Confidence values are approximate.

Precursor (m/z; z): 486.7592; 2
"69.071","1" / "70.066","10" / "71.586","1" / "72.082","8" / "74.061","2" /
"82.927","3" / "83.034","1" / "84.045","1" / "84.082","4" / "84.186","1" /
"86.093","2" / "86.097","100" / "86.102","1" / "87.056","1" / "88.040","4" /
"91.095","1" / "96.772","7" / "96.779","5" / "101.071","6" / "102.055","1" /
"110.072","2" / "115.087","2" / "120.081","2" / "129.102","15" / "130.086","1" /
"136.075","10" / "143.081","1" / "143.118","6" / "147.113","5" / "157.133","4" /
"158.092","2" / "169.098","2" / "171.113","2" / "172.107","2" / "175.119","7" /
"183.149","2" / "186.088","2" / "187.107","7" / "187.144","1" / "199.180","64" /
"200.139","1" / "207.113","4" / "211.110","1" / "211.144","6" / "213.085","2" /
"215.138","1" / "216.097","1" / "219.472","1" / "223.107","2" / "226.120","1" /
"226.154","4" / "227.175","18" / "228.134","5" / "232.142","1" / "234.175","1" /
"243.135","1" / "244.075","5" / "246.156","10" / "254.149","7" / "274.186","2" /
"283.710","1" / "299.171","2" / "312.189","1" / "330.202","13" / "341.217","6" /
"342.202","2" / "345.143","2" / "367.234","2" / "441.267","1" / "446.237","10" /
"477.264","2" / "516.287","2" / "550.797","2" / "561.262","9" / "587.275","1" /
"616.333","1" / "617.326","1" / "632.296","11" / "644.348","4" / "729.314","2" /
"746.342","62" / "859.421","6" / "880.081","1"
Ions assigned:
| m/z | ion |
|---|---|
| 84.045 | imm(E-18) |
| 86.097 | imm(L/I) |
| 87.056 | imm(N) |
| 88.040 | imm(D) |
| 102.055 | imm(E) |
| 158.092 | y1-17 |
| 175.119 | y1 |
| 186.088 | internal-NA |
| 199.180 | a2 |
| 200.139 | internal-IN-28 |
| 227.175 | b2 |
| 228.134 | internal-IN |
| 246.156 | y2 |
| 299.171 | internal-INA |
| 341.217 | b3 |
| 446.237 | y4 |
| 561.262 | y5 |
| 632.296 | y6 |
| 729.314 | y7-17 |
| 746.342 | y7 |
| 859.421 | y8 |
What it could be:
- IINADAEAR (very strong)
Modifications: none
Formula: C40H69N13O15
Theoretical neutral mass: 971.5036 Da
Intensity explained: 62%
Bond coverage: 7 of 8
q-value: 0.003
Observed mass: 971.504 Da

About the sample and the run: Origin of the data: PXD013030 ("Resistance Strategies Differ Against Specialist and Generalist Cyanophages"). Experimental condition: organism: Synechococcus; treatment: cyanophage infection. The proteins had been digested by trypsin. Fragmentation: HCD; instrument: Q Exactive.